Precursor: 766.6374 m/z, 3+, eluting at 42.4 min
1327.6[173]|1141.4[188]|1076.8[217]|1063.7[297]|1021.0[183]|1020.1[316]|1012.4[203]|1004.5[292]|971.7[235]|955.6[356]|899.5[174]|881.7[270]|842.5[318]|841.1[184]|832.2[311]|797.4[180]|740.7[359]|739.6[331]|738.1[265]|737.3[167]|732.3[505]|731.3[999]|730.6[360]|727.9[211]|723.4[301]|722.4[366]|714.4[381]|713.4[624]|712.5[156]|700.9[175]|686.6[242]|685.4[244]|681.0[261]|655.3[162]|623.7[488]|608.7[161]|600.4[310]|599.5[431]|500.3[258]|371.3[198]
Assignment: NGGEDT(ph)DNEEGEEENPLEIK
Reliability: 90%
Next best: nothing close
Calculated mass: 2296.8856 Da
Bond coverage: 9 of 19
Protein match: Midasin (MDN1, Q9NU22)
Location: 4893-4912
Protein's organism: Homo sapiens
Measured neutral mass: 2296.890 Da
Residues whose order the peaks leave open: N1-E9, G11-E12, P16-L17
Peaks accounted for: 599.5 y5, 713.4 y6, 842.5 y7, 971.7 y8, 1012.4 b9, 1141.4 b10, 1327.6 b12, 955.6 b17^2+, 1020.1 b18^2+, 1076.8 b19^2+, 371.3 y3-H2O, 655.3 b12-H2O^2+, 714.4 y6 iso1

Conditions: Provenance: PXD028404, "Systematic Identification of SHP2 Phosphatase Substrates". Source species: Homo sapiens. Experimental condition: strain: HEK293 SHP2 knockout; material: cells; genotype: SHP2 C459S/D425A substrate-trapping mutant; treatment: EGF; extract: global, PT66 phosphotyrosine antibody and PolyMAC enrichment. Cleaved with trypsin. MS/MS on LTQ Orbitrap Velos, fragmentation by CID. The fragment scans are low resolution (about ±0.5 m/z).